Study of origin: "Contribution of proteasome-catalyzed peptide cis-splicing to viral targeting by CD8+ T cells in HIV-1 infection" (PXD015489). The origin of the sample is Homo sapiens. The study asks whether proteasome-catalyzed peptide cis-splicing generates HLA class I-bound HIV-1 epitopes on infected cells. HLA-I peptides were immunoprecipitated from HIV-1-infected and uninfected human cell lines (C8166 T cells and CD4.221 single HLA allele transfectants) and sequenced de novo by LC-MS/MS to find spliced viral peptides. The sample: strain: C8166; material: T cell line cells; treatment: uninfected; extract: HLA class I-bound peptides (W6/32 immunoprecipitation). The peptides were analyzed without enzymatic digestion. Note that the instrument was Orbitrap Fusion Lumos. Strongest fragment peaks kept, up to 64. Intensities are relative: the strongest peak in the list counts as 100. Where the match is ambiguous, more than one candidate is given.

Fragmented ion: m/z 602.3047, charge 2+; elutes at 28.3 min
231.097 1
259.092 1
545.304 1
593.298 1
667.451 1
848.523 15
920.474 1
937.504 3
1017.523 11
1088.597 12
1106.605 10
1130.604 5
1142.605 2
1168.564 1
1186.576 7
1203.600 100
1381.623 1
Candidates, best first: {"HEYLGRRSW": "60%", "none of these": "40%"}
Precursor neutral mass: 1202.595 Da
Marked peaks:
m/z 593.298: parent-H2O++
m/z 920.474: y7-NH3
m/z 937.504: y7
m/z 1203.600: parent